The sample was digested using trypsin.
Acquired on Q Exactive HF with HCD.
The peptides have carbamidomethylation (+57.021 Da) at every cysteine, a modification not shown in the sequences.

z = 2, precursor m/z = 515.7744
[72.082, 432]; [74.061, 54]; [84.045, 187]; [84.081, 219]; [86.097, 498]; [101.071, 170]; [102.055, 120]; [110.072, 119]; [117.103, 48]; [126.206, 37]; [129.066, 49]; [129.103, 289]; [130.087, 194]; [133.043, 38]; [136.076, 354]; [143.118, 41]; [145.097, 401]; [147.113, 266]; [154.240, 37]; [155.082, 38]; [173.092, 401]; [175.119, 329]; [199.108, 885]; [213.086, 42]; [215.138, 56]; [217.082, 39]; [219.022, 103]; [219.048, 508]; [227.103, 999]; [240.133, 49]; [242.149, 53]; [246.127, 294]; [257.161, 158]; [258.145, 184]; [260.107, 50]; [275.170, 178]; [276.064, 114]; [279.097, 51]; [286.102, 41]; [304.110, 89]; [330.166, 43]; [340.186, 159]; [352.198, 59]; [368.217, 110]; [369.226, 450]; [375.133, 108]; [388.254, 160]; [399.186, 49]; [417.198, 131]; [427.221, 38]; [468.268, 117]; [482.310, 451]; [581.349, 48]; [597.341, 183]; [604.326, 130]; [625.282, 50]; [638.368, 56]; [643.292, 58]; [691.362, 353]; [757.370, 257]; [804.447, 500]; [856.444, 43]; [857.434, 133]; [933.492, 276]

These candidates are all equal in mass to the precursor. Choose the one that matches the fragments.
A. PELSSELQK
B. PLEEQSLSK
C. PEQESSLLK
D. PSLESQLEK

The answer is A, PELSSELQK.

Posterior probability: 99%
Interpreted peaks: 84.045 [immonium E-H2O] | 84.081 [immonium K-NH3] | 86.097 [immonium L/I] | 101.071 [immonium Q] | 102.055 [immonium E] | 129.103 [y1-H2O] | 130.087 [y1-NH3] | 147.113 [y1] | 199.108 [a2] | 217.082 [int(SE)] | 227.103 [b2] | 242.149 [int(LQ)] | 257.161 [y2-H2O] | 258.145 [y2-NH3] | 275.170 [y2] | 330.166 [int(ELS)] | 340.186 [b3] | 388.254 [y3] | 417.198 [int(ELSS)] | 427.221 [b4] | 604.326 [y5] | 625.282 [b6-H2O] | 643.292 [b6] | 691.362 [y6] | 804.447 [y7] | 933.492 [y8]